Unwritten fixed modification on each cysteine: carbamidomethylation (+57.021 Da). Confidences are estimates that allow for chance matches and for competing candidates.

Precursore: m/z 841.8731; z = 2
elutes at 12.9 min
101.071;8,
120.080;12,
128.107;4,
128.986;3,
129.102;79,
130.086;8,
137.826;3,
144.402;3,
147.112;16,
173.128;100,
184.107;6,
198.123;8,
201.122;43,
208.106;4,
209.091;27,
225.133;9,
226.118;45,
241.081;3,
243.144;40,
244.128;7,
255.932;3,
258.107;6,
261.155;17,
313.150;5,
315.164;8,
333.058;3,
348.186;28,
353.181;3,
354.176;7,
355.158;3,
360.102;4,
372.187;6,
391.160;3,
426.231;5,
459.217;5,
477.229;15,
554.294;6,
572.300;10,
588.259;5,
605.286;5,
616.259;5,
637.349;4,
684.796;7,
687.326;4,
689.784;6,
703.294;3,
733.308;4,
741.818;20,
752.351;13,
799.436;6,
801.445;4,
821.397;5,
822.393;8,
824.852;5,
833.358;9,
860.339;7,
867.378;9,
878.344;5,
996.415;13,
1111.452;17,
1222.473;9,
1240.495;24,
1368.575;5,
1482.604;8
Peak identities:
147.112: y1
261.155: y2
348.186: y3
477.229: y4
605.286: y5
752.351: y6
867.378: y7
996.415: y8
1111.452: y9
1240.495: y10
1368.575: y11
684.796: y11++
741.818: y12++
201.122: b2
315.164: b3
572.300: b5
687.326: b6
129.102: y1-H2O
130.086: y1-NH3
243.144: y2-H2O
244.128: y2-NH3
459.217: y4-H2O
588.259: y5-NH3
1222.473: y10-H2O
733.308: y12-NH3++
426.231: b4-NH3
554.294: b5-H2O
703.294: b12-NH3++
173.128: a2
833.358: precursor-NH3++
258.107: int(QE)
354.176: int(NKE-H2O)
360.102: int(DED)
372.187: int(NKE)
391.160: int(DFQ)
101.071: immonium Q
120.080: immonium F
Sequences that fit:
1. TVNKEDEDFQESNK	fairly high
Formula: C69H107N19O30
Calculated monoisotopic mass: 1681.7431 Da
Explained intensity: 75%
Bonds covered: 12 of 13
Organism: Salmo salar
Observed mass: 1681.732 Da
Stretches of unproven order: T1-V2

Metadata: The sample under study is from Salmo salar. The sample: material: blood serum. The protease here was trypsin. These are HCD spectra acquired on Q Exactive.